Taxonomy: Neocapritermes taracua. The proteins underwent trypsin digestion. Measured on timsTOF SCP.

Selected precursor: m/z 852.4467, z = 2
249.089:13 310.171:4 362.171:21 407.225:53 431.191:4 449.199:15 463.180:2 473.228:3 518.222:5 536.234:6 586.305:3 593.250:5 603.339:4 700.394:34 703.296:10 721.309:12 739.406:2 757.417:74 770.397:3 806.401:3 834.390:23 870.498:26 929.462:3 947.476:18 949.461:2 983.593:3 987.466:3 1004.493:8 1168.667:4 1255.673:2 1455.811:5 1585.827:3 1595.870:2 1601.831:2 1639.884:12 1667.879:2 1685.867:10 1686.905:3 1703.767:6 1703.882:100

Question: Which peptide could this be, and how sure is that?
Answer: TM[Oxidation]LSSGQLIGPPVPYK - 99%

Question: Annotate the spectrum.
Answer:
* 249.089 = b2
* 310.171 = y2
* 362.171 = b3
* 407.225 = y3
* 431.191 = b4-H2O
* 449.199 = b4
* 518.222 = b5-H2O
* 536.234 = b5
* 593.250 = b6
* 603.339 = y5
* 700.394 = y6
* 703.296 = b7-H2O
* 721.309 = b7
* 757.417 = y7
* 770.397 = b8-CH4SO
* 806.401 = a8
* 834.390 = b8
* 870.498 = y8
* 929.462 = b9-H2O
* 947.476 = b9
* 983.593 = y9
* 987.466 = b10-NH3
* 1004.493 = b10
* 1168.667 = y11
* 1255.673 = y12
* 1455.811 = y14
* 1585.827 = y15-NH3
* 1703.882 = precursor

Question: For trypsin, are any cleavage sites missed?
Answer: No, none.

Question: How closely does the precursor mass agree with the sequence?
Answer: Taking 852.4555 as the calculated m/z, the error equals -10.3 ppm.

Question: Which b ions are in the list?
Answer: b2, b3, b4, b5, b6, b7, b8, b9 and b10.